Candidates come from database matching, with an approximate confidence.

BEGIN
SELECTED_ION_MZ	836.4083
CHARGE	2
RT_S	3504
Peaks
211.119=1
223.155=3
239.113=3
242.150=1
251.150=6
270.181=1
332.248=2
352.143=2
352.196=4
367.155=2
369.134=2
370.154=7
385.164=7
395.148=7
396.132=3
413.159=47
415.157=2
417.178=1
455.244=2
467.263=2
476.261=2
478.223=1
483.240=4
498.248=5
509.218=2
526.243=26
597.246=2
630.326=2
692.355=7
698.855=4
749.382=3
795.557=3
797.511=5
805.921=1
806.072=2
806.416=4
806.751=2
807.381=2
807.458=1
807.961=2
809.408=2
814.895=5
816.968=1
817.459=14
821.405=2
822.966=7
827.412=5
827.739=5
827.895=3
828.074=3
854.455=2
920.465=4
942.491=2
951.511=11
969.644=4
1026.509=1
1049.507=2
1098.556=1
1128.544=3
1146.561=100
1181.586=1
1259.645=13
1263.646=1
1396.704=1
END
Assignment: (carb)-MTHLPELDTLSSER
Confidence in the match: 0.90
PTMs: carbamylation on the N-terminus; Monoisotopic mass: 1670.7934 Da; Error: +5.2 ppm; Matched intensity: 68%; Cleavages seen: 9 of 13; Taxon: Homo sapiens; Measured neutral mass: 1670.802 Da; Order not shown by the fragments: T9-L10, S11-R14
Peaks accounted for: y10 at 1146.561; b3 at 413.159; b4 at 526.243; y11 at 1259.645; b3-H2O at 395.148; a3 at 385.164; y6 at 692.355; int(HL) at 251.150; a4 at 498.248; int(THL) at 352.196; y8 at 920.465; y12^2 at 698.855; int(TH) at 239.113; y13^2 at 749.382; precursor-NH3^2 at 827.895; int(HL-CO) at 223.155; y10-H2O at 1128.544; y7 at 807.381; y9 at 1049.507; y11^2 at 630.326; int(TH-CO) at 211.119; y12 at 1396.704; y4 at 478.223

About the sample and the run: Sample organism: Homo sapiens. Conditions of this sample: strain: BT-474; material: cultured breast cancer cells; extract: full proteome, hydrophilic strong anion exchange fractionation; fraction: 13. The proteins had been digested by trypsin. Fragmentation by HCD.